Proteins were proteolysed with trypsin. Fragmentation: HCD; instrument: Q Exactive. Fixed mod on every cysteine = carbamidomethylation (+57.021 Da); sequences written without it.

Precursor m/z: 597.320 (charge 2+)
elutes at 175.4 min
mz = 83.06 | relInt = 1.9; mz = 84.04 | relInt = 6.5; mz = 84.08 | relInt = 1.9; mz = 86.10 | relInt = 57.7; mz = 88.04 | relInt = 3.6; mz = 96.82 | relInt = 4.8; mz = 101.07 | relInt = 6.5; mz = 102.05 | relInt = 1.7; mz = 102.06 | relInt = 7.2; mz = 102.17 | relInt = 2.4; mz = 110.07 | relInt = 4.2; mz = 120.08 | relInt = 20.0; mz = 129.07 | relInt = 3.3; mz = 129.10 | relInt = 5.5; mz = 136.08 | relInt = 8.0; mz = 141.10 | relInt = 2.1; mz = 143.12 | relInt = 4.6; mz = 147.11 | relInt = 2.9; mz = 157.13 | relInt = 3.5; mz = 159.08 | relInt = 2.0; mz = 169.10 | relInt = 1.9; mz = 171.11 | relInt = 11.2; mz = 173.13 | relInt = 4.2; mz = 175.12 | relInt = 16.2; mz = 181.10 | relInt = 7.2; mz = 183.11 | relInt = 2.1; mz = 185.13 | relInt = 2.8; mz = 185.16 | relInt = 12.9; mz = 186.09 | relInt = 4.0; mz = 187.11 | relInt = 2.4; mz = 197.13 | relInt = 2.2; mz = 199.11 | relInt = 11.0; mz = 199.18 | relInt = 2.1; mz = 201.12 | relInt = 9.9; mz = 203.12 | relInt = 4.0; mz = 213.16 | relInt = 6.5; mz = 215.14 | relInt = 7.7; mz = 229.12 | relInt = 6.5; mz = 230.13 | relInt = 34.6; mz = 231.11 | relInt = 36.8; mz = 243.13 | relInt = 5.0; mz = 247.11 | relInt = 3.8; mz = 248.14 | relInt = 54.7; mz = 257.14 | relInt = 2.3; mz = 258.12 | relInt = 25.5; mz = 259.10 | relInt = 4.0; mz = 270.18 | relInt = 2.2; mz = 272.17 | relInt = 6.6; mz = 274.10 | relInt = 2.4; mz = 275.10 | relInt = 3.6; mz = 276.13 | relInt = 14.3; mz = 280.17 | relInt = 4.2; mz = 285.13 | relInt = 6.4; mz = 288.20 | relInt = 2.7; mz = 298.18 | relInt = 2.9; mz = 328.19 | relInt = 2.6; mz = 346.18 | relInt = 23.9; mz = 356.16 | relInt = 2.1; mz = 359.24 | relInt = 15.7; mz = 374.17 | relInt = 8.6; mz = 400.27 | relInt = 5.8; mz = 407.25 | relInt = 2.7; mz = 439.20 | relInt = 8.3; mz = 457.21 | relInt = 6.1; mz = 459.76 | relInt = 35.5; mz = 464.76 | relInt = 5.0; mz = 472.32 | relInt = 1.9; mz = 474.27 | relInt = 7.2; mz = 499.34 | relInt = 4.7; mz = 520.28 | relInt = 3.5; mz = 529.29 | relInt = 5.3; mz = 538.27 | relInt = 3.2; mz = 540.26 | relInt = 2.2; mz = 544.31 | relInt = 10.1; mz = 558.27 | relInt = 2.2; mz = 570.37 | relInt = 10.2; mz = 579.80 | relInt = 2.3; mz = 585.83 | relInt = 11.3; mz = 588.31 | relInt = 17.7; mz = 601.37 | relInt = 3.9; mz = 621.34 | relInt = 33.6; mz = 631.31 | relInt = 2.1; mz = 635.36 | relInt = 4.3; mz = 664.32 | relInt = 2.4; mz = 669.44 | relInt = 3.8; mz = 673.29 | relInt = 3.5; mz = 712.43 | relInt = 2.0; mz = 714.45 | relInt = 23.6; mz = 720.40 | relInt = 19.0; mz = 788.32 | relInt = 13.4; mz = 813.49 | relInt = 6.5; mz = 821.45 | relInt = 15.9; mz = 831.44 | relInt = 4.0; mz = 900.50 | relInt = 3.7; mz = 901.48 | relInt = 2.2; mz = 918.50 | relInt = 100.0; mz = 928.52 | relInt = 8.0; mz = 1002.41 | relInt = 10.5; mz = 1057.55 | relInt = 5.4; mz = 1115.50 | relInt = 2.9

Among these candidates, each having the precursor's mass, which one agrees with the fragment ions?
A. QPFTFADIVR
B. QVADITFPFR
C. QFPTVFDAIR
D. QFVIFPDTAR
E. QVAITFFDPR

It's C: QFPTVFDAIR.

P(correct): 0.99
Peak assignments: y8 918.50 | L/I immonium 86.10 | a2 248.14 | y8^2 459.76 | y5 621.34 | b2-H2O 258.12 | internal FPT 346.18 | F immonium 120.08 | y6 720.40 | precursor-H2O^2 588.31 | y1 175.12 | y7 821.45 | y3 359.24 | b2 276.13 | internal PT-CO 171.11 | internal PT 199.11 | internal TV 201.12 | internal PT-H2O 181.10 | y4 474.27 | Q-NH3 immonium 84.04 | a1 101.07 | internal PTV-H2O 280.17 | internal TV-CO 173.13 | b2-NH3 259.10 | y8-H2O 900.50 | D immonium 88.04 | internal AI-CO 157.13 | internal PTV 298.18 | internal AI 185.13 | y2 288.20 | y8-NH3 901.48 | b3-NH3 356.16 | internal PTVFDA 631.31 | internal TV-H2O 183.11